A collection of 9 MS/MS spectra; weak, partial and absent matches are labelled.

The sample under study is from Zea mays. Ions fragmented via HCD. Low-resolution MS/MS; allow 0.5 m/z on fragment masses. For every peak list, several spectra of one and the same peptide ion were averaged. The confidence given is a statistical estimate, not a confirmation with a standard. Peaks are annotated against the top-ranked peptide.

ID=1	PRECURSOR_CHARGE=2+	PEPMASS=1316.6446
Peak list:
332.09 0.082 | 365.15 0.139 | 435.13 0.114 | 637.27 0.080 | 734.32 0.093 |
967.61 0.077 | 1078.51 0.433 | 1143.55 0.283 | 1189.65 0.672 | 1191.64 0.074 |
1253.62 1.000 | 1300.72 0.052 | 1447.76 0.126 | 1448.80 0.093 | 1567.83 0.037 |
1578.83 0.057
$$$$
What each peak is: b3+ at 332.09; b6+ at 637.27; y6+ or b7+ at 734.32
Candidate sequences:
* AFLASM[Oxidation]PPAVASM[Oxidation]ALPPVDM[Oxidation]SDLPR - 0.60

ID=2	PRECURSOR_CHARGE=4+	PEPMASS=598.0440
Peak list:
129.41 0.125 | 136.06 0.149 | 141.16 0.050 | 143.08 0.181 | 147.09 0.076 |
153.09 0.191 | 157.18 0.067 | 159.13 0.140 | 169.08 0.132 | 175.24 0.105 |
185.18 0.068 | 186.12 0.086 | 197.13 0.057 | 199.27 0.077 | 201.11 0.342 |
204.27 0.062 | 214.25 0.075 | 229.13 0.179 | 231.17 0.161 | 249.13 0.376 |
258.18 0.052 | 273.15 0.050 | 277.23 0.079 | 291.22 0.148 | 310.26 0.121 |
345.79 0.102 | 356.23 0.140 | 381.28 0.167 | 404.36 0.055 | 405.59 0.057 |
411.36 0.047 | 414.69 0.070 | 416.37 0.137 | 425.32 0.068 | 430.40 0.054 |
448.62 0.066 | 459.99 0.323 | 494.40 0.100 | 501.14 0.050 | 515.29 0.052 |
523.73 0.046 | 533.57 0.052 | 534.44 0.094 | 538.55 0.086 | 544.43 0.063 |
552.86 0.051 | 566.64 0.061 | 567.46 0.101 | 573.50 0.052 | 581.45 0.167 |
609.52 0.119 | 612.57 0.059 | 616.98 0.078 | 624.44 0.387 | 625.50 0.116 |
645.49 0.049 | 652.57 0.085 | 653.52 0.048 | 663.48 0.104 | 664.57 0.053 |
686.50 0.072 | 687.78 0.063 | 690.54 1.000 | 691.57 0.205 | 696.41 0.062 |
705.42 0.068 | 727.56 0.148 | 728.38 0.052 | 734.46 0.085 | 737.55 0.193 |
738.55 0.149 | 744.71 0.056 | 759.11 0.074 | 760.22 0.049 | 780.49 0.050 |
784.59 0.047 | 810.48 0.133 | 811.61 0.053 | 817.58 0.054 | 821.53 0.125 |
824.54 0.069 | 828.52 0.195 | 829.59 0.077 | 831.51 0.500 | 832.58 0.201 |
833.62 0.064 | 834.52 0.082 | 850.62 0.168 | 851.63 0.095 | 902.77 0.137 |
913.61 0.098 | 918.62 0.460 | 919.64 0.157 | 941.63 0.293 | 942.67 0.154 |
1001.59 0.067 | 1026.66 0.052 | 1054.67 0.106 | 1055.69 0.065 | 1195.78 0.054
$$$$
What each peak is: b2+ at 143.08; y1-H2O+ at 157.18; immonium W at 159.13; y1+ at 175.24; a3+ at 186.12; b3+ at 214.25; y2-NH3+ at 273.15; y7++ at 416.37; y4+ at 534.44; y5+ at 663.48; y5+ M+1 at 664.57; y13++ at 690.54; y6+ at 734.46; y14++ at 759.11; y15++ at 824.54; b17++ at 828.52; y7+ at 831.51; y7+ M+1 at 832.58; y17++ at 902.77; y9+ at 1001.59; y11+ at 1195.78
Candidate sequences:
* AAAADWGVMHIAGHGIPAELMDR - 0.99

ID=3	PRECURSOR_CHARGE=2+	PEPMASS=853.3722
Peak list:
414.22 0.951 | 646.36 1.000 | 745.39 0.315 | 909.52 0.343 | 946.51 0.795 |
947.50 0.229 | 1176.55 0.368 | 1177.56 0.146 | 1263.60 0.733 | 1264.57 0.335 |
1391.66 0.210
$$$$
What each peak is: y8+ at 646.36; y9+ at 745.39; y12+ at 946.51; y12+ M+1 at 947.50; y14+ at 1176.55; y14+ M+1 at 1177.56; y15+ at 1263.60; y15+ M+1 at 1264.57; y17+ at 1391.66
Candidate sequences:
* AATAGASDDGGSVGGGGGGER - 0.90

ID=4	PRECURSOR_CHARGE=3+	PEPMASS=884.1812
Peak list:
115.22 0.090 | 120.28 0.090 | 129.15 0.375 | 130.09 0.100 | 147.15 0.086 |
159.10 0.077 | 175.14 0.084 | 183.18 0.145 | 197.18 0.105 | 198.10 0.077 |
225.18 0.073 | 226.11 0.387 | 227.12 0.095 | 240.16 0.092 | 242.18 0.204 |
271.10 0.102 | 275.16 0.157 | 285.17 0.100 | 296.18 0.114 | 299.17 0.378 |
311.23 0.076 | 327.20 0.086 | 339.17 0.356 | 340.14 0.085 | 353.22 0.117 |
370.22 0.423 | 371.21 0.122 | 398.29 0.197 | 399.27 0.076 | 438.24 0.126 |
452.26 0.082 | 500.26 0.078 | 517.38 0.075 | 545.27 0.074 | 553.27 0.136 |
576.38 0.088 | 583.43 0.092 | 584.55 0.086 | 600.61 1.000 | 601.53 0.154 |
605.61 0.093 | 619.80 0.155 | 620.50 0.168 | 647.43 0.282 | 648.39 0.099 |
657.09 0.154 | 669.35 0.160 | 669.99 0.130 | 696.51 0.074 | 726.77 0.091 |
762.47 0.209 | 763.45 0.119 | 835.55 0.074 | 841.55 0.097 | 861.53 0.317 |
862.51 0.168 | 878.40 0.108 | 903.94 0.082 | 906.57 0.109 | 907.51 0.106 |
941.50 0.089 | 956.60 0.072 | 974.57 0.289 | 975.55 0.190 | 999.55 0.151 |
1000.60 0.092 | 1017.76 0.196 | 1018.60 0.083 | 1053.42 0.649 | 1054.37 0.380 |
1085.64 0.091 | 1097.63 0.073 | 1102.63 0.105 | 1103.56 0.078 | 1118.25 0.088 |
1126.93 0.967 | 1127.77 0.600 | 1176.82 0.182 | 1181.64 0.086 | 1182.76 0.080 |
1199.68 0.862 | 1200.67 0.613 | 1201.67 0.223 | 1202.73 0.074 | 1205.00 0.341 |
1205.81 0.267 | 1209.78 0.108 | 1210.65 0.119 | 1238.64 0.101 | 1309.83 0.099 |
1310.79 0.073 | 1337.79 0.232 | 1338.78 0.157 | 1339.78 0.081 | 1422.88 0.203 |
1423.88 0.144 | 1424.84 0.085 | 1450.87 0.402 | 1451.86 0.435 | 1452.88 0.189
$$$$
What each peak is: b2+ or y1-H2O+ at 129.15; y1+ at 147.15; b3-NH3+ at 225.18; b3+ at 242.18; y2+ at 275.16; b4+ at 299.17; y3-H2O+ or a5+ at 370.22; b5+ at 398.29; b5+ M+1 at 399.27; b10++ at 500.26; a6+ at 517.38; b6+ at 545.27; y5+ at 576.38; b13++ at 619.80; y6+ at 647.43; y6+ M+1 at 648.39; b14++ at 669.35; y7+ at 762.47; y7+ M+1 at 763.45; y8+ at 861.53; y8+ M+1 at 862.51; parent-H2O+++ at 878.40; y9-H2O+ at 956.60; y9+ at 974.57; y9+ M+1 at 975.55; b10+ at 999.55; b10+ M+1 at 1000.60; y20++ at 1053.42; y10-H2O+ at 1085.64; y21++ at 1126.93; y22++ at 1176.82; y11+ at 1200.67; y11+ M+1 at 1201.67; y23++ at 1205.00; b13+ at 1238.64; b14+ at 1337.79; b14+ M+1 at 1338.78; b15+ at 1450.87; b15+ M+1 at 1451.86
Candidate sequences:
* AGLGVFANLRPAAVLPQ[Deamidated]LVDASTLKK - 0.80
* AGLGVFAN[Deamidated]LRPAAVLPQLVDASTLKK - 0.15

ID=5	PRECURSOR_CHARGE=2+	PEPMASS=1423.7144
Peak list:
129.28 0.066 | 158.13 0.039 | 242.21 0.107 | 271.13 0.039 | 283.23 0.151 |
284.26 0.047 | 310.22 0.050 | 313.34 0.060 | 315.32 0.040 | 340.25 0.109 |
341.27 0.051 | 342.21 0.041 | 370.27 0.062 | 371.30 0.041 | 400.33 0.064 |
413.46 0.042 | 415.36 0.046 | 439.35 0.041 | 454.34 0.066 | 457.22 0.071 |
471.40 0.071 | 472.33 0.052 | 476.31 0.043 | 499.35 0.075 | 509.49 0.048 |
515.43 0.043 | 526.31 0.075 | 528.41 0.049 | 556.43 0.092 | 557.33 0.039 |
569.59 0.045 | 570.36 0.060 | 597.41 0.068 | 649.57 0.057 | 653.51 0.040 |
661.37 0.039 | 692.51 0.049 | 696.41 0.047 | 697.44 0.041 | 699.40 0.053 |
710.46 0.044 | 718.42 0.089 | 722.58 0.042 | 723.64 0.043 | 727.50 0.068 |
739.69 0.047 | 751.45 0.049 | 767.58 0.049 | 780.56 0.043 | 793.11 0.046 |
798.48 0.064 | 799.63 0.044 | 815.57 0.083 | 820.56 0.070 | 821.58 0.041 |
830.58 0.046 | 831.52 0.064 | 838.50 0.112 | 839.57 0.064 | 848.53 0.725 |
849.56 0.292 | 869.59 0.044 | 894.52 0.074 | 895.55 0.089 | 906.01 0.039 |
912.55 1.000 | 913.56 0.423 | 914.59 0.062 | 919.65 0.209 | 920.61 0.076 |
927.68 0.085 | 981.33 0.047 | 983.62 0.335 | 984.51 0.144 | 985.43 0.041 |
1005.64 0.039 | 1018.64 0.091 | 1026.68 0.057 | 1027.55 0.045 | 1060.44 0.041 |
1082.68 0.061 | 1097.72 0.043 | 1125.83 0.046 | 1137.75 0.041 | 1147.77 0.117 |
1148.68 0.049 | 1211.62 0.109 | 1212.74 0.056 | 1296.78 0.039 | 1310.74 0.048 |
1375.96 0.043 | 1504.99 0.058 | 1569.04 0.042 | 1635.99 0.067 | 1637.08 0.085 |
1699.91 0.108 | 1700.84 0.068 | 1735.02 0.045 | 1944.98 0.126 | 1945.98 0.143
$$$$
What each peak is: y1-NH3+ at 158.13; b3+ at 242.21; b4+ at 313.34; y3-NH3+ at 400.33; a5+ at 471.40; b5+ at 499.35; a6+ at 528.41; b6+ at 556.43; b6+ M+1 at 557.33; b7+ at 653.51; y5+ at 661.37; b8-H2O+ at 692.51; b8+ at 710.46; y6+ at 718.42; y7-NH3+ at 798.48; y7+ at 815.57; b9-H2O+ at 820.56; b9+ at 838.50; b9+ M+1 at 839.57; y8-H2O+ at 894.52; y8-NH3+ at 895.55; y8+ at 912.55; y8+ M+1 at 913.56; y9+ at 983.62; y9+ M+1 at 984.51; y10+ at 1082.68; y20++ at 1097.72; b12+ at 1147.77; b12+ M+1 at 1148.68; y11+ at 1211.62; y11+ M+1 at 1212.74; y12+ at 1310.74; b16+ at 1635.99; b16+ M+1 at 1637.08; y15+ at 1699.91; y15+ M+1 at 1700.84
Candidate sequences:
* AAVAWGPGQPLVMEEVEVAPPGPM[Oxidation]EIR - 0.99

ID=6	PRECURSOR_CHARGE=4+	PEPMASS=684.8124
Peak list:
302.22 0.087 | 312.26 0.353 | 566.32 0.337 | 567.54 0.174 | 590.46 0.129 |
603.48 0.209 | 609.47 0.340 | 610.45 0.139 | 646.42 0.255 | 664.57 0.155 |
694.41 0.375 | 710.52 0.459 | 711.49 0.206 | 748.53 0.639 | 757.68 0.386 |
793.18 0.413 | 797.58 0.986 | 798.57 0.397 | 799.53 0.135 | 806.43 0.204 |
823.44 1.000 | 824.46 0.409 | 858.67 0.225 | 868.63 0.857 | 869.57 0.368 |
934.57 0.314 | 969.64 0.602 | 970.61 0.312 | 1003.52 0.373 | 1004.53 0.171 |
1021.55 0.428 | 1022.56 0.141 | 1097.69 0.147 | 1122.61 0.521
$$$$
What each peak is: y2+ at 312.26; b5+ at 566.32; b11-H2O++ at 603.48; y5+ at 609.47; y5+ M+1 at 610.45; y12++ at 664.57; b6+ at 694.41; y6+ at 710.52; y6+ M+1 at 711.49; y14++ at 757.68; y15++ at 793.18; y7+ at 797.58; y7+ M+1 at 798.57; b7-NH3+ at 806.43; b7+ at 823.44; b7+ M+1 at 824.46; y16++ at 858.67; y8+ at 868.63; y8+ M+1 at 869.57; y9+ at 969.64; b9-H2O+ at 1003.52; b9+ at 1021.55; b9+ M+1 at 1022.56; y10+ at 1097.69
Candidate sequences:
* ANNHEQEPTMAADDDQTASTIIAHR - 0.99

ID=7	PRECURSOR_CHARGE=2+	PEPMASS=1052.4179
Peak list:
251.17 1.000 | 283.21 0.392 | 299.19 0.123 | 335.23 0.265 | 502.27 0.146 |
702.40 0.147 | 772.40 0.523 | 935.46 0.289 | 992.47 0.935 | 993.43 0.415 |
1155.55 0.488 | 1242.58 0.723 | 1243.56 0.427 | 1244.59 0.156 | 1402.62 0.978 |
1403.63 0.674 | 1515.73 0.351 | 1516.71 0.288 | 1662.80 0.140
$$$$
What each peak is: a2+ at 251.17; y3+ at 335.23; b5+ at 702.40; y6+ at 772.40; y7+ at 935.46; y8+ at 992.47; y8+ M+1 at 993.43; y9+ at 1155.55; y10+ at 1242.58; y10+ M+1 at 1243.56; y11+ at 1402.62; y11+ M+1 at 1403.63; y12+ at 1515.73; y12+ M+1 at 1516.71; y13+ at 1662.80
Candidate sequences:
* DYYFIC[Carbamidomethyl]SYGYC[Carbamidomethyl]YNGMK - 0.99

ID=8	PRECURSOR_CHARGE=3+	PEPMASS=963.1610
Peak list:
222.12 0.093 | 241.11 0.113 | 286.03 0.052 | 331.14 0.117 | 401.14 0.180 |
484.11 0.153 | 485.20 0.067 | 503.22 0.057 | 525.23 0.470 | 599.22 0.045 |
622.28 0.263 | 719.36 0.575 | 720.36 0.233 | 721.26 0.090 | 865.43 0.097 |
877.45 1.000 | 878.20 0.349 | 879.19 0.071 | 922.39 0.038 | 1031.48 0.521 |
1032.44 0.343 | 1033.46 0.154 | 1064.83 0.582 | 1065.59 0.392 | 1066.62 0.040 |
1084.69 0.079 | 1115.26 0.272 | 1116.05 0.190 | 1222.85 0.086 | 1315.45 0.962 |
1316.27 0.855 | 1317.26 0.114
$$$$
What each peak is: b2-NH3+ at 241.11; y3+ at 331.14; y5+ at 525.23; y6+ at 622.28; y7+ at 719.36; y7+ M+1 at 720.36; y25+++ at 877.45; y17++ at 922.39; y10+ at 1031.48; y10+ M+1 at 1032.44; y20++ at 1064.83; y21++ at 1115.26; y25++ at 1315.45
Candidate sequences:
* EKPSTDTPTSSLLQN[Deamidated]QKPSQPPPPPSK - 0.35
* EKPSTDTPTSSLLQNQ[Deamidated]KPSQPPPPPSK - 0.20
* EKPSTDTPTSSLLQ[Deamidated]NQKPSQPPPPPSK - 0.20
* EKPSTDTPTSSLLQNQKPSQ[Deamidated]PPPPPSK - 0.10

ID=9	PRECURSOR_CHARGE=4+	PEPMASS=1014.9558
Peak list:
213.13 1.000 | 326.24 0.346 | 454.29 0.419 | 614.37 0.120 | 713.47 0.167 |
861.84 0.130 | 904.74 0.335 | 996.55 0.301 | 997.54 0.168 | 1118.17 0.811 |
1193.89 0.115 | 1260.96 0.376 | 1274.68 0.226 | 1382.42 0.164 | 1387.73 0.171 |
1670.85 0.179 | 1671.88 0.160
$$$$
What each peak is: y15++ at 904.74; y8+ at 996.55; y8+ M+1 at 997.54; b21++ or y31-H2O+++ at 1193.89; y22++ at 1260.96; y10+ at 1274.68; y11+ at 1387.73; y14+ at 1670.85; y14+ M+1 at 1671.88
Candidate sequences:
* EAYPDIQMISNC[Carbamidomethyl]DGSSRPLDHPADLYDFHVYTDSK - 0.60